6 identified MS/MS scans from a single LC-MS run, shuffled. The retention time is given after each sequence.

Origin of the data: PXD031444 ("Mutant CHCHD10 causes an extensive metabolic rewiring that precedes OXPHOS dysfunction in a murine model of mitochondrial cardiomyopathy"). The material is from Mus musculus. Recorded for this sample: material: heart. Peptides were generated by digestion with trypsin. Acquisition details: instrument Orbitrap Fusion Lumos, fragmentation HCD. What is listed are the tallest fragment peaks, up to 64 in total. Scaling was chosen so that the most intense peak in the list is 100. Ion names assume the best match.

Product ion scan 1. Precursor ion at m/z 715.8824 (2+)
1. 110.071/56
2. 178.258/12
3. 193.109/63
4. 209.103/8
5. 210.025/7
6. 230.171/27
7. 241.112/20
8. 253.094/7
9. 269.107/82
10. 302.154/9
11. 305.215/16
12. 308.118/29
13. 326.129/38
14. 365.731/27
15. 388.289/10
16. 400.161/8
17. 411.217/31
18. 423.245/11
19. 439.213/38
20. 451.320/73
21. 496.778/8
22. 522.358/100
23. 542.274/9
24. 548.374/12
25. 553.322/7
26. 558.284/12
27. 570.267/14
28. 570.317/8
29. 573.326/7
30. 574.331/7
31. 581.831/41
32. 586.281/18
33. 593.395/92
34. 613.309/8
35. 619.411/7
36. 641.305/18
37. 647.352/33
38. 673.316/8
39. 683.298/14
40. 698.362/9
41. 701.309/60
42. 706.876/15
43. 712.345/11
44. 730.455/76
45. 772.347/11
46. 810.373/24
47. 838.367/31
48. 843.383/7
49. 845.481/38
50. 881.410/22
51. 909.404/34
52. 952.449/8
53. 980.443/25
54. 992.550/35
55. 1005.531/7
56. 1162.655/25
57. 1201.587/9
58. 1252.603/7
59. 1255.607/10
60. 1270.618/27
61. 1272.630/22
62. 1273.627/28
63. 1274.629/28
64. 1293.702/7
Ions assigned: 522.36 (y_2); 593.40 (y_3); 269.11 (b_2); 730.46 (y_4); 451.32 (y_1); 701.31 (b_6); 110.07 (H immonium); 581.83 (y_8^2); 439.21 (b_4); 326.13 (b_3); 845.48 (y_5); 992.55 (y_6); 909.40 (b_8); 647.35 (y_9^2); 411.22 (a_4); 838.37 (b_7); 308.12 (b_3-H2O); 1162.66 (y_8); 980.44 (b_9); 810.37 (a_7); 881.41 (a_8); 241.11 (a_2); 586.28 (b_5); 305.22 (intact tag); 706.88 (precursor-H2O^2); 683.30 (b_6-H2O); 558.28 (a_5); 423.25 (y_5^2); 302.15 (internal MGL); 952.45 (a_9); 209.10 (internal HA); 400.16 (internal FDH); 673.32 (a_6); 496.78 (y_6^2); 253.09 (internal DH); 1293.70 (y_9); 553.32 (y_7^2)
Potential peptides:
- HMGLFDHAAK(tmtpro), high
Retention time: 28.4 min

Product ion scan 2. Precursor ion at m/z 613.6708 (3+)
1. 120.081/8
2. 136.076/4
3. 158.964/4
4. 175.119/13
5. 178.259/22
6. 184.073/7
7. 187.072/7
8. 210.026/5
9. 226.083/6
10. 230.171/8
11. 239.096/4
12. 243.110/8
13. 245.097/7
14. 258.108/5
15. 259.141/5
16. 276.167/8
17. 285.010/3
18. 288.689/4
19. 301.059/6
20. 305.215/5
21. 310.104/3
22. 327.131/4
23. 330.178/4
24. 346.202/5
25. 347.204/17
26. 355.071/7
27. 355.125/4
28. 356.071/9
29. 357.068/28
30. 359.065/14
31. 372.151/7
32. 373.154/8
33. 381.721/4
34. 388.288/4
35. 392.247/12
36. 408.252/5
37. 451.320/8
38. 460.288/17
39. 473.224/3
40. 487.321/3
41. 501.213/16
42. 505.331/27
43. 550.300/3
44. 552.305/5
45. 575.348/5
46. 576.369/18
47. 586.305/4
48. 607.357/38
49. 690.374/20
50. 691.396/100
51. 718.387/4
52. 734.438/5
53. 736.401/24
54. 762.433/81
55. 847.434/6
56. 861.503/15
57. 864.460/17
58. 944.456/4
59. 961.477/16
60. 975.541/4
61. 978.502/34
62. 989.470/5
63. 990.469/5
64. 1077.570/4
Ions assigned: 691.40 (b_4); 762.43 (b_5); 607.36 (y_5); 978.50 (y_8); 505.33 (b_2); 736.40 (y_6); 576.37 (b_3); 460.29 (y_4); 864.46 (y_7); 347.20 (y_3); 961.48 (y_8-NH3); 861.50 (b_6); 175.12 (y_1); 392.25 (b_1); 120.08 (F immonium); 276.17 (y_2); 243.11 (internal NQ); 372.15 (internal NQE); 187.07 (internal AD); 847.43 (y_7-NH3); 258.11 (internal QE); 305.22 (intact tag); 734.44 (a_5); 259.14 (y_2-NH3); 975.54 (b_7); 330.18 (y_3-NH3); 1077.57 (y_9); 718.39 (y_6-H2O); 487.32 (b_2-H2O)
Potential peptides:
- (tmtpro)-SLADAVNQEFLATR, high
Retention time: 74.8 min

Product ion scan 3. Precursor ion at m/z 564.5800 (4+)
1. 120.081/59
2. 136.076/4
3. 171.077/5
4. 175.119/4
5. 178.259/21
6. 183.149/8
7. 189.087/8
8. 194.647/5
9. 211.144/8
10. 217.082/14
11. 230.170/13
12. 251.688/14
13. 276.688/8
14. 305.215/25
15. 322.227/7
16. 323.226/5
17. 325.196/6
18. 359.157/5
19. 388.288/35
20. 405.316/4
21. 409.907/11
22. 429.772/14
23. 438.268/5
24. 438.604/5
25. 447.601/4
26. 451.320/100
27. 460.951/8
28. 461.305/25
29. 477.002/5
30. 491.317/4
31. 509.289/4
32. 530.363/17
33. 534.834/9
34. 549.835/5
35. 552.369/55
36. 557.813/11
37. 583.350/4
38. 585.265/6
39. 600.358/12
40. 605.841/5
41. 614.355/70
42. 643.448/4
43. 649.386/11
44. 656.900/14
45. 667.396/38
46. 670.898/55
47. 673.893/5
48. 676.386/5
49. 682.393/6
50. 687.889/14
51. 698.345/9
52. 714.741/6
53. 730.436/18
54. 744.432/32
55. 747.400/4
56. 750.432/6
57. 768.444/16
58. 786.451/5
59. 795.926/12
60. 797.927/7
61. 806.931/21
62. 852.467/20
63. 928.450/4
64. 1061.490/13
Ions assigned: 451.32 (y_1); 614.36 (b_8^2); 120.08 (F immonium); 670.90 (b_9^2); 552.37 (y_2); 667.40 (y_3); 744.43 (b_10^2); 305.22 (intact tag); 806.93 (y_11^2); 852.47 (b_12^2); 530.36 (internal PK(tmtpro)); 768.44 (y_4); 217.08 (internal TD); 409.91 (b_8^3); 649.39 (y_3-H2O); 698.35 (internal PSRDEL); 276.69 (y_2^2); 211.14 (b_2); 189.09 (internal TD-CO); 183.15 (a_2); 797.93 (y_11-H2O^2); 322.23 (b_3^2); 750.43 (y_4-H2O); 325.20 (y_3-H2O^2); 714.74 (y_13^3); 585.27 (internal PSRDE); 682.39 (y_12^3); 549.84 (b_7^2); 605.84 (b_8-NH3^2); 786.45 (b_11-NH3^2); 447.60 (b_9^3); 643.45 (b_3)
Potential peptides:
- IPK(tmtpro)PSRDELFTDTK(tmtpro), high
Retention time: 44.6 min

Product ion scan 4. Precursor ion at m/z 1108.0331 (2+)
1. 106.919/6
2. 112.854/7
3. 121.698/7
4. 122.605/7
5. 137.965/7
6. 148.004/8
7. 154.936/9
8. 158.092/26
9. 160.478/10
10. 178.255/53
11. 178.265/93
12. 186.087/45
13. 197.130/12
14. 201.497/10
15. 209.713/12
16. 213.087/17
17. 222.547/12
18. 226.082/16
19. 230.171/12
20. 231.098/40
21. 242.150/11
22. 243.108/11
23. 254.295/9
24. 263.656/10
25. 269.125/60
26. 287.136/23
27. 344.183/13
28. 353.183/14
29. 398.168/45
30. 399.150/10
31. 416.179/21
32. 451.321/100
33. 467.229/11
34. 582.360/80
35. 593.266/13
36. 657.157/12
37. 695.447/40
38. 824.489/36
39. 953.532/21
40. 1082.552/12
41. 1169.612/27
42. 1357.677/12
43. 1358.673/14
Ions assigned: 451.32 (y_1); 582.36 (y_2); 269.13 (b_3-H2O); 398.17 (b_4-H2O); 186.09 (b_2); 695.45 (y_3); 231.10 (internal TE); 824.49 (y_4); 1169.61 (y_7); 158.09 (a_2); 287.14 (b_3); 416.18 (b_4); 953.53 (y_5); 213.09 (internal TE-H2O); 1358.67 (y_9 iso1); 344.18 (internal TEL); 1357.68 (y_9); 243.11 (internal QN); 242.15 (internal LQ); 399.15 (b_4-NH3)
Potential peptides:
- NATELQNSGMSEEELMK(tmtpro), high
Retention time: 51.9 min

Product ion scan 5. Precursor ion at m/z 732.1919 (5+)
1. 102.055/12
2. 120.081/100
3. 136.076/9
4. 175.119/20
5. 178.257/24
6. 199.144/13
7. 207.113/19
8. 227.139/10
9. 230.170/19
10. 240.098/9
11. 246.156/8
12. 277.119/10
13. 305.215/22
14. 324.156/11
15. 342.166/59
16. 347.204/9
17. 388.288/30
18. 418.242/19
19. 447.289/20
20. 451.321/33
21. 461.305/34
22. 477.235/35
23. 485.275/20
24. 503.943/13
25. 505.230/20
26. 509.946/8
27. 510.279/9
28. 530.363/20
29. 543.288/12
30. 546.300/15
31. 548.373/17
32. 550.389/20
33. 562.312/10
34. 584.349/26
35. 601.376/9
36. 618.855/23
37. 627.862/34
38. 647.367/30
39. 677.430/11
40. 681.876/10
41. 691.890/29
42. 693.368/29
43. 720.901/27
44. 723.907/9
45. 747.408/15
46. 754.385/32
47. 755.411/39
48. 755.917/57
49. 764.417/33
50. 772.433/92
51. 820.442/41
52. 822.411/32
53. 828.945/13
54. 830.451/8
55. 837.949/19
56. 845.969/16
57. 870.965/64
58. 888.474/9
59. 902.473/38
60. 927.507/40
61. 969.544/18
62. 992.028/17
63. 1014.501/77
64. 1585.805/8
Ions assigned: 120.08 (F immonium); 870.97 (y_12^2); 755.92 (y_10^2); 820.44 (y_11^2); 927.51 (y_13^2); 755.41 (b_12-H2O^2); 902.47 (b_14^2); 477.24 (internal SFEL); 627.86 (y_8^2); 764.42 (b_12^2); 822.41 (y_7); 647.37 (b_10^2); 691.89 (y_9^2); 693.37 (y_6); 720.90 (b_11^2); 618.86 (b_9^2); 305.22 (intact tag); 175.12 (y_1); 485.28 (b_6^2); 837.95 (b_13^2); 418.24 (y_4); 969.54 (b_6); 992.03 (y_14^2); 546.30 (y_5); 747.41 (y_10-NH3^2); 828.95 (b_13-H2O^2); 102.06 (E immonium); 277.12 (internal FE); 562.31 (b_8^2); 510.28 (b_12^3 iso1); 347.20 (y_3); 509.95 (b_12^3); 246.16 (y_2)
Potential peptides:
- AAHK(tmtpro)QEPGLGFSFELTEQQK(tmtpro)EFQATAR, high
Retention time: 62.1 min

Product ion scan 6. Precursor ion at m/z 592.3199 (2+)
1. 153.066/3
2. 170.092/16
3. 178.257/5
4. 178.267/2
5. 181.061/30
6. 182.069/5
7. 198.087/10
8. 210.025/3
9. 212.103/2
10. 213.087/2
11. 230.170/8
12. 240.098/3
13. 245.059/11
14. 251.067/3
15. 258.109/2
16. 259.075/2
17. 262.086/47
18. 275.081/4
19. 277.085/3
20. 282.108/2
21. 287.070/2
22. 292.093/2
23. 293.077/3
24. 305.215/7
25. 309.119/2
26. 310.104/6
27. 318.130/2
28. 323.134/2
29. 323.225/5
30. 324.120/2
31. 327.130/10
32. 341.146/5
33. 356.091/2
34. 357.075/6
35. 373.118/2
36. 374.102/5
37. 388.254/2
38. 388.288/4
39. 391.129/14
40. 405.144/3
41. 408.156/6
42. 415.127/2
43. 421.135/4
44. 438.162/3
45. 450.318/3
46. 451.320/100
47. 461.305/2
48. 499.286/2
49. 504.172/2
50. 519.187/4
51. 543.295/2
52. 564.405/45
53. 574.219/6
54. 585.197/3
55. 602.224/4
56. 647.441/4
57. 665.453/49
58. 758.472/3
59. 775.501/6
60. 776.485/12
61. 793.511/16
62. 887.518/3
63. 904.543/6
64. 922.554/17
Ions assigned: 451.32 (y_1); 665.45 (y_3); 262.09 (b_2); 564.41 (y_2); 922.55 (y_5); 793.51 (y_4); 391.13 (b_3); 776.49 (y_4-NH3); 245.06 (b_2-NH3); 198.09 (b_2-CH4SO); 327.13 (b_3-CH4SO); 305.22 (intact tag); 904.54 (y_5-H2O); 775.50 (y_4-H2O); 374.10 (b_3-NH3); 519.19 (b_4); 647.44 (y_3-H2O); 602.22 (b_5-H2O); 277.09 (internal M(ox)E); 405.14 (internal M(ox)EQ); 240.10 (internal EQ-H2O); 258.11 (internal EQ); 373.12 (b_3-H2O); 388.25 (y_4-H2O^2); 259.08 (internal M(ox)E-H2O)
Potential peptides:
- NM(ox)EQTIK(tmtpro), high
Retention time: 14.9 min